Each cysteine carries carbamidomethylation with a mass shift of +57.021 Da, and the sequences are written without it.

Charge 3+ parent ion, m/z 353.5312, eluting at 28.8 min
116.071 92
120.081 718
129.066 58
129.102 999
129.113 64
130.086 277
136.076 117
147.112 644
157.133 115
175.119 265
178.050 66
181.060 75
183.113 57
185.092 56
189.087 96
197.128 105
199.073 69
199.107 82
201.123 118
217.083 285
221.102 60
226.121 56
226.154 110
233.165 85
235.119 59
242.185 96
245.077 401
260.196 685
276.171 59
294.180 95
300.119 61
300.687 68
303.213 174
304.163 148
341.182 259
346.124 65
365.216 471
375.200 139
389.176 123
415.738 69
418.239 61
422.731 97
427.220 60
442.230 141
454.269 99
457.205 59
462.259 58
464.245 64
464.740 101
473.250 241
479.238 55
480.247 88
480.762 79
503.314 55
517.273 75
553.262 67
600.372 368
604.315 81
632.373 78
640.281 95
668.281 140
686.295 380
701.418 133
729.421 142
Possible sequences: {"ITDPTIDKR": 0.98}
Mods: none; Bond coverage: 7 of 8; Species: Cricetulus griseus; Measured neutral mass: 1057.572 Da; Residues the ladder does not order: T5-I6
Marked peaks:
116.071 92 unassigned
120.081 718 unassigned
129.066 58 unassigned
129.102 999 unassigned
129.113 64 R immonium
130.086 277 unassigned
136.076 117 unassigned
147.112 644 unassigned
157.133 115 unassigned
175.119 265 y1
178.050 66 unassigned
181.060 75 unassigned
183.113 57 unassigned
185.092 56 unassigned
189.087 96 unassigned
197.128 105 b2-H2O
199.073 69 unassigned
199.107 82 unassigned
201.123 118 unassigned
217.083 285 unassigned
221.102 60 unassigned
226.121 56 unassigned
226.154 110 unassigned
233.165 85 unassigned
235.119 59 unassigned
242.185 96 unassigned
245.077 401 unassigned
260.196 685 unassigned
276.171 59 unassigned
294.180 95 unassigned
300.119 61 unassigned
300.687 68 unassigned
303.213 174 y2
304.163 148 unassigned
341.182 259 unassigned
346.124 65 unassigned
365.216 471 y6^2
375.200 139 unassigned
389.176 123 unassigned
415.738 69 unassigned
418.239 61 y3
422.731 97 y7^2
427.220 60 b4
442.230 141 unassigned
454.269 99 unassigned
457.205 59 unassigned
462.259 58 unassigned
464.245 64 y8-H2O^2
464.740 101 y8-NH3^2
473.250 241 y8^2
479.238 55 unassigned
480.247 88 unassigned
480.762 79 unassigned
503.314 55 unassigned
517.273 75 unassigned
553.262 67 unassigned
600.372 368 unassigned
604.315 81 unassigned
632.373 78 y5
640.281 95 unassigned
668.281 140 unassigned
686.295 380 unassigned
701.418 133 unassigned
729.421 142 y6

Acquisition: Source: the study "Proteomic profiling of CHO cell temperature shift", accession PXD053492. The sample derives from Cricetulus griseus. Recorded for this sample: strain: CHO-K1 (monoclonal antibody producing); material: cells; medium: SFM-II; treatment: 37 °C (no shift). Proteolysis was carried out with trypsin. Precursors were fragmented using HCD; instrument: Orbitrap Eclipse.